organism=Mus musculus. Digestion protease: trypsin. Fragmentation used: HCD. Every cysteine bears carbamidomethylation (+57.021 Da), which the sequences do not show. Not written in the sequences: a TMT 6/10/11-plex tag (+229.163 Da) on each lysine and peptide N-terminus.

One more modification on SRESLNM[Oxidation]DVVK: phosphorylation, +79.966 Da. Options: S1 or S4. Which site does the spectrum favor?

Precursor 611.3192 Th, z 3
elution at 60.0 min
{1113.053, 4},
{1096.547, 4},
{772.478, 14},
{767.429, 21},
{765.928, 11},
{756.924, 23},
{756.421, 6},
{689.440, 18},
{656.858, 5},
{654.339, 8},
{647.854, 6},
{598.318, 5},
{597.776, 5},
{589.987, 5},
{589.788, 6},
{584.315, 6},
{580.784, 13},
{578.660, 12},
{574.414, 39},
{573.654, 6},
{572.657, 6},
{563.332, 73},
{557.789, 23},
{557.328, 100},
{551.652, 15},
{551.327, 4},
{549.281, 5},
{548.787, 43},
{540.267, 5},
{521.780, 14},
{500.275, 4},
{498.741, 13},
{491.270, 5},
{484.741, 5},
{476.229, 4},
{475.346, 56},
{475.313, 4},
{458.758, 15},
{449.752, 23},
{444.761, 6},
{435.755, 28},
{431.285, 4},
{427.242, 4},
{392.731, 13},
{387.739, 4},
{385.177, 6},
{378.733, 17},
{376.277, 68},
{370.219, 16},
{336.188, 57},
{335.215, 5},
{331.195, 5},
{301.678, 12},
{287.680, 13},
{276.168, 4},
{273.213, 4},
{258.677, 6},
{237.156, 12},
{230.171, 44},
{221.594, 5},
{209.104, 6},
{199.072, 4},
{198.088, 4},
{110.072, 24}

b2^2 at 237.156 and b3^2 at 301.678 can be matched with the modification on S4, but not with it on S1. Site: S4. Peptide: SRES[Phospho]LNM[Oxidation]DVVK.

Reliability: 0.99
Peak identities: 230.171 tag ion, 237.156 b2^2, 301.678 b3^2, 336.188 b4-98^2, 376.277 y1, 385.177 b4^2, 392.731 b5-98^2, 449.752 b6-98^2, 475.346 y2, 498.741 b6^2, 574.414 y3, 578.660 prec-98^3, 580.784 b8-98^2, 589.987 prec-64^3, 689.440 y4, 772.478 y5-64